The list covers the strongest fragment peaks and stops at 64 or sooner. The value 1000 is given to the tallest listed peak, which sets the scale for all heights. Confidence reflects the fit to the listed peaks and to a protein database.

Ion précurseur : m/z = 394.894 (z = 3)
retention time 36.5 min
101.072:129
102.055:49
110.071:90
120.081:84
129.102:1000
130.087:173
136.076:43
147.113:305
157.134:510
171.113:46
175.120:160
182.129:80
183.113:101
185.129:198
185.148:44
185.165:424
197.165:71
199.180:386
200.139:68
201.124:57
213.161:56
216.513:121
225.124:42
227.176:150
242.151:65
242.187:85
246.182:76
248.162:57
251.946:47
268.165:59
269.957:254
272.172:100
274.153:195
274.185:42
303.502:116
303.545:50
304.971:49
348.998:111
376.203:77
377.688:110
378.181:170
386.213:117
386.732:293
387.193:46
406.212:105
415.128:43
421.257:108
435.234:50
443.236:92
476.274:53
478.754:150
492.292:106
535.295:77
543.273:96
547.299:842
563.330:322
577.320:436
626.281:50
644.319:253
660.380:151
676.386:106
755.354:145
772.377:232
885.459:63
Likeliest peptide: LLAIQTHC[+57.0215]VK (prob. 99%)
Formula: C52H91N15O14S; Monoisotopic mass: 1181.6591 Da; Explained intensity: 38%; Bonds covered: 9 of 9; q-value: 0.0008; Source protein: DUF47 family protein (KB449_24400, A0ABT6TQB3); Location: 134-143; Order not fixed by the main ion series: none
Explained peaks:
101.072:129 Q immonium
102.055:49 ?
110.071:90 H immonium
120.081:84 ?
129.102:1000 y1-18
130.087:173 y1-17
136.076:43 ?
147.113:305 y1
157.134:510 ?
171.113:46 ?
175.120:160 ?
182.129:80 ?
183.113:101 ?
185.129:198 ?
185.148:44 ?
185.165:424 ?
197.165:71 ?
199.180:386 a2
200.139:68 ?
201.124:57 ?
213.161:56 ?
216.513:121 ?
225.124:42 ?
227.176:150 b2
242.151:65 ?
242.187:85 ?
246.182:76 y2
248.162:57 ?
251.946:47 ?
268.165:59 ?
269.957:254 ?
272.172:100 ?
274.153:195 ?
274.185:42 ?
303.502:116 ?
303.545:50 ?
304.971:49 ?
348.998:111 ?
376.203:77 ?
377.688:110 y6-18^2
378.181:170 y6-17^2
386.213:117 ?
386.732:293 ?
387.193:46 ?
406.212:105 y3
415.128:43 ?
421.257:108 ?
435.234:50 ?
443.236:92 y7^2
476.274:53 ?
478.754:150 y8^2
492.292:106 ?
535.295:77 y9^2
543.273:96 y4
547.299:842 ?
563.330:322 ?
577.320:436 ?
626.281:50 ?
644.319:253 y5
660.380:151 ?
676.386:106 ?
755.354:145 y6-17
772.377:232 y6
885.459:63 y7

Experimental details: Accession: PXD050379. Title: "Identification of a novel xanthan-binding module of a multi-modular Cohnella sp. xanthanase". Species sampled: Cohnella sp. The sample: strain: 56 VKM B-36720; genome: JAZDQE000000000; material: culture supernatant (secretome); extract: in-gel tryptic digest. Digest: trypsin. Instrument: Q Exactive HF; fragmentation: HCD.